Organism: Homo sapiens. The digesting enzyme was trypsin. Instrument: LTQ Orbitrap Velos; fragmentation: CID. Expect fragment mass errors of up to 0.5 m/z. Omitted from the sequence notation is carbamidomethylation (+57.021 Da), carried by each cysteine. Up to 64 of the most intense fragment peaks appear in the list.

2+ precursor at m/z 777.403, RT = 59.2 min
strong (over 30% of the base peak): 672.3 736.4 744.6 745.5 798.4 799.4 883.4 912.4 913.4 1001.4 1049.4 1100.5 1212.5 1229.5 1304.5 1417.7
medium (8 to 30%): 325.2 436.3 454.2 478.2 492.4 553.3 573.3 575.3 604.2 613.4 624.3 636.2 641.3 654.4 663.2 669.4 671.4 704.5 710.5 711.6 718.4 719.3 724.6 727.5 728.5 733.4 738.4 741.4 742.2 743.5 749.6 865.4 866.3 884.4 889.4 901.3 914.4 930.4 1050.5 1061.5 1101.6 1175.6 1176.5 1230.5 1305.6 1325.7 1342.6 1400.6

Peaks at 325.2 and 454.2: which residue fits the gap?
Measured gap 129.0 versus residue mass 129.0: a match to glutamate (E).

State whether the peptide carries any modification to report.
Yes. The peptide carries the following: a heavy SILAC label on K1 and a heavy SILAC label on K13.

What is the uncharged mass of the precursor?
Neutral mass: 1552.791 Da; formula: (m/z − 1.00728) × 2.

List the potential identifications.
{"K[Label:13C(6)15N(2)]LENCNYAVELGK[Label:13C(6)15N(2)]": 0.85, "K[Label:13C(6)15N(2)]IENCNYAVELGK[Label:13C(6)15N(2)]": 0.15}
Mass alone cannot separate the I and L versions.

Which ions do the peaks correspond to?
{"325.2": "y3", "454.2": "y4", "553.3": "y5", "624.3": "y6", "636.2": "b5-NH3", "901.3": "y8", "912.4": "b7-H2O", "913.4": "b7-H2O isotope", "930.4": "b7", "1001.4": "b8", "1061.5": "y9", "1100.5": "b9", "1101.6": "b9 isotope", "1175.6": "y10", "1176.5": "y10 isotope", "1212.5": "b10-NH3", "1229.5": "b10", "1230.5": "b10 isotope", "1304.5": "y11", "1305.6": "y11 isotope", "1325.7": "b11-NH3", "1342.6": "b11", "1400.6": "y12-NH3", "1417.7": "y12"}

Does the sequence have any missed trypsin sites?
Zero missed sites.

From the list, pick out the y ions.
y3, y4, y5, y6, y8, y9, y10, y11 and y12.